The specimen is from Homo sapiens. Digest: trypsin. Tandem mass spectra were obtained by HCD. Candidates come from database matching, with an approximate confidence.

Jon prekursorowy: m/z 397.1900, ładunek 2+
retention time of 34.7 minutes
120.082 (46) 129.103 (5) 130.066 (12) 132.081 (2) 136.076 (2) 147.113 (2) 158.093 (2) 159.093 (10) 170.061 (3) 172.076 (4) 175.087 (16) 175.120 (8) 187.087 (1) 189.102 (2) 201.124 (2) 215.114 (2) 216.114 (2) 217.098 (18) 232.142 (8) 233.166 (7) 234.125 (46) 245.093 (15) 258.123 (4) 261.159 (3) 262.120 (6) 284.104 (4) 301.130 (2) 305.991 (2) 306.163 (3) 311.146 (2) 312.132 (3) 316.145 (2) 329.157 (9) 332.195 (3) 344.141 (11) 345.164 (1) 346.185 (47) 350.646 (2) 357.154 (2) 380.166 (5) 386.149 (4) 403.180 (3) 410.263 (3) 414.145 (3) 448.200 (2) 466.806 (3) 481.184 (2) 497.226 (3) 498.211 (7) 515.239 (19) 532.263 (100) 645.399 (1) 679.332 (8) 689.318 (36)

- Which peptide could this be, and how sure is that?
  NFWNGR (prob. 90%)

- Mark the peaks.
  175.120 y1, 232.142 y2, 346.185 y3, 532.263 y4, 679.332 y5, 262.120 b2, 448.200 b3, 158.093 y1-NH3, 215.114 y2-NH3, 329.157 y3-NH3, 515.239 y4-NH3, 258.123 y4-NH3 2+, 245.093 b2-NH3, 234.125 a2, 301.130 internal WN, 120.082 imm. F, 159.093 imm. W

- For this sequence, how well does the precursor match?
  -1.6 ppm, based on a calculated m/z of 397.1906.

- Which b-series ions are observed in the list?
  b2 and b3.

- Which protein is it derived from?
  F-actin-capping protein subunit alpha-1 (CAPZA1, P52907), residues 167 to 172 (other genes whose proteins hold it: 1).